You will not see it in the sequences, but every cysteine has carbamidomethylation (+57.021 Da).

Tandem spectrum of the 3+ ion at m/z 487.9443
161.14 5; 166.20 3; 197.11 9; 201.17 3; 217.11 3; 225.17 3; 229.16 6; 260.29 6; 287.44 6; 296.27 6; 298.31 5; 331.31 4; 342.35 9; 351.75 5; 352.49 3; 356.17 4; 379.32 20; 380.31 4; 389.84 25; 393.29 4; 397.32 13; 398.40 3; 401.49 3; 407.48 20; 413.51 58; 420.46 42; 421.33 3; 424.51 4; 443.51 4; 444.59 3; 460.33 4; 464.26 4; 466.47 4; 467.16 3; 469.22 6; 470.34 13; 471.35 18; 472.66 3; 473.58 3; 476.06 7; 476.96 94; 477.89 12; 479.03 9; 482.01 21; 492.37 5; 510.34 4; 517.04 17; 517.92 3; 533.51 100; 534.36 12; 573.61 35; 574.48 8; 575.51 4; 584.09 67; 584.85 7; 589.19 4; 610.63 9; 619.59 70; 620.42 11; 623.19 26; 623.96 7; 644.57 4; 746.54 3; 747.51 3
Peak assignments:
- 331.31: y2
- 460.33: y3
- 573.61: y4
- 420.46: y6 2+
- 476.96: y7 2+
- 533.51: y8 2+
- 584.09: y9 2+
- 389.84: y9 3+
- 619.59: y10 2+
- 413.51: y10 3+
- 225.17: b2
- 296.27: b3
- 397.32: b4
- 510.34: b5
- 610.63: y10-H2O 2+
- 379.32: b4-H2O
- 492.37: b5-H2O
- 197.11: a2
- 482.01: parent-H2O 3+
- 398.40: b4 iso1
- 574.48: y4 iso1
Proposed peptides:
#1 (pyro)-QIATLLHELERR	0.99
Modified residues: cyclisation to pyroglutamate on the N-terminus | Error: +0.8 ppm | Intensity explained: 68% | Precursor neutral mass: 1460.811 Da | Residues whose order the peaks leave open: Q1-I2, H7-E8

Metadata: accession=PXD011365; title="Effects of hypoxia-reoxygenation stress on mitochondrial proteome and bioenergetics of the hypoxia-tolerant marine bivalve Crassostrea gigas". The origin of the sample is Magallana gigas. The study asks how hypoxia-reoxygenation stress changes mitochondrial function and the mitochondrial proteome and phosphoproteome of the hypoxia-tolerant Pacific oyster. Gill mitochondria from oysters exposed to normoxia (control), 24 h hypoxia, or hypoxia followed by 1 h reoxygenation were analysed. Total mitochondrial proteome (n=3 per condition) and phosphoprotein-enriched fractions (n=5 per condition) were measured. Proteins were digested with trypsin. The experiment used CID for fragmentation. The fragment scans are low resolution (about ±0.5 m/z).